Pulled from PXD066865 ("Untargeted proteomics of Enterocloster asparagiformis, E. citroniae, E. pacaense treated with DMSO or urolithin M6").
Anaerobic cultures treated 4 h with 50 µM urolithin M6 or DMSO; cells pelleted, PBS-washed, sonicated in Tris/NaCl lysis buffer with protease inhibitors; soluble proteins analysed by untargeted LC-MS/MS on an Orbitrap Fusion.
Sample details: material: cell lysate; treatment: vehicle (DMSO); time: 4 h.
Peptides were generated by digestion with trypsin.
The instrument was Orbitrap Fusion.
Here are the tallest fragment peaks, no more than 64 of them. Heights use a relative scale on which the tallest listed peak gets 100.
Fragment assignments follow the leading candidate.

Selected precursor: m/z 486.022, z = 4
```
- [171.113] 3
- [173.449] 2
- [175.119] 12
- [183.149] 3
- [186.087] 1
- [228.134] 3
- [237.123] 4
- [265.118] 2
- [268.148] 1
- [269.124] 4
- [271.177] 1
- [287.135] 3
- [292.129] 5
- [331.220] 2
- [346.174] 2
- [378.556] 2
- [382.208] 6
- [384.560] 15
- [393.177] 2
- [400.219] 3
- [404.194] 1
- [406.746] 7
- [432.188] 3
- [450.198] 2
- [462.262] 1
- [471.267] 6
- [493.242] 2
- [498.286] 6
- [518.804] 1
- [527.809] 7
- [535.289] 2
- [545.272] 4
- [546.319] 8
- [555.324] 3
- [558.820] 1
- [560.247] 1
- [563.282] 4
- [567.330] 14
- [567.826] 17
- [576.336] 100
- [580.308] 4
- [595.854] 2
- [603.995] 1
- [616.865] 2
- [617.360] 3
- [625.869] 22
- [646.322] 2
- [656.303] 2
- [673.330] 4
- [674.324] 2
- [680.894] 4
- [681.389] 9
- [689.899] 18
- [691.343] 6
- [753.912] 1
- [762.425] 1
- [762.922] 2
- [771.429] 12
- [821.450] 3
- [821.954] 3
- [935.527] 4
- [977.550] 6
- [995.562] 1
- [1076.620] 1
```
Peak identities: y1 175.119; y2 331.220; y6++ 406.746; y7++ 471.267; y8++ 527.809; y9++ 576.336; y9+++ 384.560; y10++ 625.869; y11++ 689.899; y12++ 771.429; y13++ 821.954; b2 171.113; b3 228.134; b5 400.219; b6 563.282; b7 691.343; y7-H2O++ 462.262; y8-H2O++ 518.804; y9-H2O++ 567.330; y9-NH3++ 567.826; y10-H2O++ 616.865; y10-NH3++ 617.360; y11-H2O++ 680.894; y11-NH3++ 681.389; y12-H2O++ 762.425; y12-NH3++ 762.922; b5-H2O 382.208; b6-H2O 545.272; b7-H2O 673.330; a6 535.289; internal-GGA 186.087; internal-TY-CO 237.123; internal-TY 265.118; internal-GGAT 287.135; internal-YQ 292.129; internal-TYQ 393.177
Likeliest peptide: IGGATYQVPIEVRPERR
Reliability: 99%
Molecular formula: C85H141N27O25; Theoretical neutral mass: 1940.0592 Da; Explained intensity: 81%; Cleavages seen: 12 of 16; Measured neutral mass: 1940.059 Da; Residues whose order the peaks leave open: I1-G2, V12-E15